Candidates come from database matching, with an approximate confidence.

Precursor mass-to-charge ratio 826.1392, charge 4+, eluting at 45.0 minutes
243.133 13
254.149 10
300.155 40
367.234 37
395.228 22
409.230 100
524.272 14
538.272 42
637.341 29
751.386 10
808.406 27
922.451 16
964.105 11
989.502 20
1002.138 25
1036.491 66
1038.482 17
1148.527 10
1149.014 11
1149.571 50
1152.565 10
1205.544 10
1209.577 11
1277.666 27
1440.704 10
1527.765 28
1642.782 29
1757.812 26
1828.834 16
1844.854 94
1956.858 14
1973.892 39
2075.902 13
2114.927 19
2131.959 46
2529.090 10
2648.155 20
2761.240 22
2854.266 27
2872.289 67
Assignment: EGLIELTHNYGTESDDSYKINNGNVEPHR (high)
Elemental formula: C140H213N41O52 | Matched intensity: 80% | Bond coverage: 16 of 28 | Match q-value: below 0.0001 | Neutral mass: 3300.528 Da
Peaks accounted for: y3+ at 409.230 | y16+ at 1844.854 | y25-NH3+ at 2872.289 | y9+ at 1036.491 | y10+ at 1149.571 | y19+ at 2131.959 | y4+ at 538.272 | b3+ at 300.155 | y17+ at 1973.892 | y5+ at 637.341 | y14+ at 1642.782 | y13+ at 1527.765 | y11+ at 1277.666 | y7+ at 808.406 | y15+ at 1757.812 | b4-H2O+ at 395.228 | b24-NH3+ at 2648.155 | b9-H2O+ at 989.502 | y19-NH3+ at 2114.927 | y8+ at 922.451 | y17-NH3+ at 1956.858 | b5-H2O+ at 524.272 | int IE at 243.133 | b11-H2O+ at 1209.577 | b10-H2O+ at 1152.565 | y6+ at 751.386 | y22-NH3+ at 2529.090

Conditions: Sample species: Sordaria macrospora. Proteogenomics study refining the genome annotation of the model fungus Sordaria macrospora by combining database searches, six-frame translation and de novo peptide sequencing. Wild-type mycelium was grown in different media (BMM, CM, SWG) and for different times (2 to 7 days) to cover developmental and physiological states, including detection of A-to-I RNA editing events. Recorded for this sample: strain: R19027 (wild type); genotype: wild type; genome: PRJNA391581; material: mycelium; time: 7 days; medium: BMM liquid medium; method: trypsin digestion, pH 8. Protein cleavage by trypsin.